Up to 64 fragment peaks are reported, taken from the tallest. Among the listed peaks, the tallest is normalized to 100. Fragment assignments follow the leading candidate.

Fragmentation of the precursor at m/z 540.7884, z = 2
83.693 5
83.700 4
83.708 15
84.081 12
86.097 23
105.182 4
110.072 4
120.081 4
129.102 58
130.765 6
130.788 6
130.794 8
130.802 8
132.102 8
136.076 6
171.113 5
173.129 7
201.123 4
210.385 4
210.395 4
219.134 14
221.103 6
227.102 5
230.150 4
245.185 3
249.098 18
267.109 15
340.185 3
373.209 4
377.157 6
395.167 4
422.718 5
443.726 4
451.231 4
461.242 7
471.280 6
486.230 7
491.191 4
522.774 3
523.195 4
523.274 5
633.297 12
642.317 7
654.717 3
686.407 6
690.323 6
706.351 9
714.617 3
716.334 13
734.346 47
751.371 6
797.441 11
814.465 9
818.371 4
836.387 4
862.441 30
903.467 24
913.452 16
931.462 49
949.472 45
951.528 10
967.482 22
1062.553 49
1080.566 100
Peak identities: y1 +L 132.102, y2 +I 245.185, y4 +PE 471.280, y6 +SK 686.407, y7 +Q 814.465, y8 +H 951.528, b2 +EH 267.109, b3 +Q 395.167, b7 836.387, b8 +I 949.472, y7-NH3 797.441, b2-H2O 249.098, b3-H2O 377.157, b6-NH3 690.323, b7-H2O 818.371, b8-H2O 931.462, parent 1080.566, internal PEI 340.185, K-NH3 immonium 84.081, L/I immonium 86.097, H immonium 110.072
First choice: EHQSKPEIL [very high]
Modified residues: none | Calculated monoisotopic mass: 1079.5611 Da | Cleavages seen: 6 of 8 | Species: Homo sapiens | Measured neutral mass: 1079.562 Da

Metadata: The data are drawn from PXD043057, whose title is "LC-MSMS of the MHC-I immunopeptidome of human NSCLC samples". The specimen is from Homo sapiens. Experimental condition: material: lung tumor tissue; clinical group: non-small cell lung carcinoma; extract: MHC class I immunoprecipitation (W6/32), eluted peptides. There was no protease digestion in this experiment. Spectra were acquired on orbitrap.